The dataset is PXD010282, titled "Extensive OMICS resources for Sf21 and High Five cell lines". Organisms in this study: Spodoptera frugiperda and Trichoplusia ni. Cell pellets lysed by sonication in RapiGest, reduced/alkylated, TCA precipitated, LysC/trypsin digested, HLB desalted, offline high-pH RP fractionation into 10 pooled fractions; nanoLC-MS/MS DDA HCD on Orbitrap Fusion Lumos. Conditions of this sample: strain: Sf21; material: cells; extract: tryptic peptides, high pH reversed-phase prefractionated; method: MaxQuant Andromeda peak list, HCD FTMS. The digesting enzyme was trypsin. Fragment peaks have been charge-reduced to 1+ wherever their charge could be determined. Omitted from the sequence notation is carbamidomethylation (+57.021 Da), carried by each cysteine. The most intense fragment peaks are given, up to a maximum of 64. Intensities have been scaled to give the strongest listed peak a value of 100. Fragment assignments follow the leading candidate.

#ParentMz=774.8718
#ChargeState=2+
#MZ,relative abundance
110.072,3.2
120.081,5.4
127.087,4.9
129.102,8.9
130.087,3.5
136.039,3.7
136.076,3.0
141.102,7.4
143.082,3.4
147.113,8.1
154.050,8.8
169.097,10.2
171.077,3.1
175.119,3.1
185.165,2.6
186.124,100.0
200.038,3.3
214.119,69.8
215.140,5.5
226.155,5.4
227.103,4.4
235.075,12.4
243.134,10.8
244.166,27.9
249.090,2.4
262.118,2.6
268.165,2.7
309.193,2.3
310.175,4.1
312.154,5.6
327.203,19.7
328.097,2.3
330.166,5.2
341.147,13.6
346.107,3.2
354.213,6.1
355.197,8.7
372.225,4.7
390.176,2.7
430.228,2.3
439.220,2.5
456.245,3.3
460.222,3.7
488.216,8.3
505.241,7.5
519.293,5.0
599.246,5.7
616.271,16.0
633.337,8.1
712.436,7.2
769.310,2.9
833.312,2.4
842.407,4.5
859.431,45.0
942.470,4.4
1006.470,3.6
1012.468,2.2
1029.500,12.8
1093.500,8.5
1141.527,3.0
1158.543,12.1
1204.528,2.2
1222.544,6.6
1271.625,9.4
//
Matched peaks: [(147.113, "y1"), (244.166, "y2"), (372.225, "y3"), (519.293, "y4"), (633.337, "y5"), (859.431, "y7"), (1006.470, "y8"), (1093.500, "y9"), (1222.544, "y10"), (214.119, "b2"), (327.203, "b3"), (456.245, "b4"), (129.102, "y1-H2O"), (130.087, "y1-NH3"), (226.155, "y2-H2O"), (354.213, "y3-H2O"), (355.197, "y3-NH3"), (842.407, "y7-NH3"), (942.470, "y8-CH4SO"), (1029.500, "y9-CH4SO"), (1158.543, "y10-CH4SO"), (1204.528, "y10-H2O"), (1271.625, "y11-CH4SO"), (309.193, "b3-H2O"), (310.175, "b3-NH3"), (439.220, "b4-NH3"), (186.124, "a2"), (215.140, "IE-CO internal"), (227.103, "PE internal"), (235.075, "SM[+15.9949] internal"), (243.134, "IE internal"), (262.118, "NF internal"), (312.154, "IES-H2O internal"), (330.166, "IES internal"), (341.147, "PEN internal"), (390.176, "NFQ internal"), (488.216, "PENF internal"), (616.271, "PENFQ internal"), (120.081, "Imm-F")]
Likeliest peptide: NVIESM[+15.9949]PENFQPK, probability 0.99
Modified residues: oxidation on M6
Formula: C67H105N17O23S
Theoretical neutral mass: 1547.7290 Da
Error: +0.0 ppm
Intensity explained: 82%
Cleavages seen: 10 of 12
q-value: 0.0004
Residues whose order the peaks leave open: N1-V2, P7-E8